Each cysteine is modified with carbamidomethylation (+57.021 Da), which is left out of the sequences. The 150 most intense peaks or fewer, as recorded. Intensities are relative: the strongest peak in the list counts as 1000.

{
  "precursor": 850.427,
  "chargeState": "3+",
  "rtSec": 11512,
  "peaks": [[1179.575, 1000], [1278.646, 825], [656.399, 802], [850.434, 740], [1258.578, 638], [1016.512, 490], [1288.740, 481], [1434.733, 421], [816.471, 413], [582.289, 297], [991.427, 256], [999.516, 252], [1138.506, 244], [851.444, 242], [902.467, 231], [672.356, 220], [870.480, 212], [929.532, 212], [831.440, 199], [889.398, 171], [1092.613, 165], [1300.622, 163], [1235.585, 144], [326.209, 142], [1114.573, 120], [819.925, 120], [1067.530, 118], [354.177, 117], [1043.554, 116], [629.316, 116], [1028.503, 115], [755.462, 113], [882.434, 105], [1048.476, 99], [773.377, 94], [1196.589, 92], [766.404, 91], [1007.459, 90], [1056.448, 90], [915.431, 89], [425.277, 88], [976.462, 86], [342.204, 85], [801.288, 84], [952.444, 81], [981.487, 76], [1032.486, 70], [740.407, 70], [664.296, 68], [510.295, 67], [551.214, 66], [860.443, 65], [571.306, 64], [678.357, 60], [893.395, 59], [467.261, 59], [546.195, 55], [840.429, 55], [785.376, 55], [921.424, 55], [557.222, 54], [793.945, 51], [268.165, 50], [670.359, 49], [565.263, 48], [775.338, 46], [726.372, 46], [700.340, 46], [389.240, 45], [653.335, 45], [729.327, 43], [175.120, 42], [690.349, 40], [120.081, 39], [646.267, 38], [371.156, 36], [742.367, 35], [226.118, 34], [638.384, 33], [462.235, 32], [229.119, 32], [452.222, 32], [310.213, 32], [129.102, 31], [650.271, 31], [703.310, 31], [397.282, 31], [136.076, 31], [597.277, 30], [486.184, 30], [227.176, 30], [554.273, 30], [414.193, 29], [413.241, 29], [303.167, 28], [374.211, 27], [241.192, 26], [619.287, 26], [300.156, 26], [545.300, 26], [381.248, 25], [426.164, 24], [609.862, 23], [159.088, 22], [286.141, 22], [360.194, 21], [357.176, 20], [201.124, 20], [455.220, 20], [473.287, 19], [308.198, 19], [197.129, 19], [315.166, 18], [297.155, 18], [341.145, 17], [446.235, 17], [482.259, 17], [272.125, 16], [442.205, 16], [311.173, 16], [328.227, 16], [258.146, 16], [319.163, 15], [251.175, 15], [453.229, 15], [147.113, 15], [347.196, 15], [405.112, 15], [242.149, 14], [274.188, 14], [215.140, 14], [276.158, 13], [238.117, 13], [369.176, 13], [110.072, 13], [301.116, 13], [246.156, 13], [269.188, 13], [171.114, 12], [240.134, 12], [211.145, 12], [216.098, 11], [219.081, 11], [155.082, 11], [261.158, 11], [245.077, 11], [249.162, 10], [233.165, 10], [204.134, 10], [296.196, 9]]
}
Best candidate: LDLAPQQIDPSADADEDVPGLLEK (confidence 0.99)
Bond coverage: 14 of 23
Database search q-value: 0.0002
Precursor neutral mass: 2548.259 Da
Assigned peaks: 129.102 y1-H2O | 147.113 y1 | 201.124 a2 | 229.119 b2 | 258.146 y2-H2O | 276.158 y2 | 342.204 b3 | 389.240 y3 | 413.241 b4 | 510.295 b5 | 638.384 y6-H2O | 656.399 y6 | 755.462 y7 | 766.404 b7 | 870.480 y8 | 999.516 y9 | 1114.573 y10 | 1300.622 y12

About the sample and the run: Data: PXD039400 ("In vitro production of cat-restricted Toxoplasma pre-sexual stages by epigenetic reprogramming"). The study covers Homo sapiens and Toxoplasma gondii RH. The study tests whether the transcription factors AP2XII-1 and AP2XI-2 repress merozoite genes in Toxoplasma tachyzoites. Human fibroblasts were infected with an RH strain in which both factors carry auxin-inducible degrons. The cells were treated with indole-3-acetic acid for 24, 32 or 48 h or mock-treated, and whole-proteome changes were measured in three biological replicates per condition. The digestion used trypsin. Data were collected on Q Exactive HF.